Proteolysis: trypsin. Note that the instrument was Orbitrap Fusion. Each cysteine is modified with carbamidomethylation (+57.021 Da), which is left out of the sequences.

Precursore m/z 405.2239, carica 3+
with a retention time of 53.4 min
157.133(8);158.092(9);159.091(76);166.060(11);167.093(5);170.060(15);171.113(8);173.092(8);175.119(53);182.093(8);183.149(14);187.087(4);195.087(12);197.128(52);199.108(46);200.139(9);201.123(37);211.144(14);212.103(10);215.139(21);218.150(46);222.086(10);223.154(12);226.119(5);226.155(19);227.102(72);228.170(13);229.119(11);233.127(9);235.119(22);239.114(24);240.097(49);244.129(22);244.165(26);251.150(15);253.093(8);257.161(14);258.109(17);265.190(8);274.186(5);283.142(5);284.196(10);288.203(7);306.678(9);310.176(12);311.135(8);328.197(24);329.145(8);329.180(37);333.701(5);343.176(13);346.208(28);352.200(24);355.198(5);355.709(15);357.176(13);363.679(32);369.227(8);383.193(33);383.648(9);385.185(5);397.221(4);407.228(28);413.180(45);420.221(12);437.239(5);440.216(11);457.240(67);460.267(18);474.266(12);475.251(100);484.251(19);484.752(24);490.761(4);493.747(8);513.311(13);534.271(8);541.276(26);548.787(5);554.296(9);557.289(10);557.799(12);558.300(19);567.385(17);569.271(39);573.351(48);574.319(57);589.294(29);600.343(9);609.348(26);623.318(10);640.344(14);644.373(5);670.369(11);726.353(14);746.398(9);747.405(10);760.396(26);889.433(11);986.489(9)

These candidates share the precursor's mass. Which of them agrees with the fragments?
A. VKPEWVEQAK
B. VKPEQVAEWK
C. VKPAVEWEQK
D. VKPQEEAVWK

A. b and y ion matches: 12 for A, 7 for B, 6 for C and 6 for D.

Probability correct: 99%
Labelled peaks:
- immonium W, 159.091
- y2-18, 200.139
- y2-17, 201.123
- b2-17, 211.144
- y2, 218.150
- b2, 228.170
- internal-EQA-18, 311.135
- y3-18, 328.197
- internal-EQA, 329.145
- y3-17, 329.180
- y3, 346.208
- internal-KPE, 355.198
- internal-VEQ, 357.176
- internal-PEW, 413.180
- b4-17, 437.239
- y4-18, 457.240
- y4, 475.251
- y8-18^2, 484.752
- y8^2, 493.747
- b9^2, 534.271
- internal-KPEW, 541.276
- y9-18^2, 548.787
- y5-17, 557.289
- y9^2, 557.799
- y5, 574.319
- b5-17, 623.318
- b5, 640.344
- y6, 760.396
- y7, 889.433
- y8, 986.489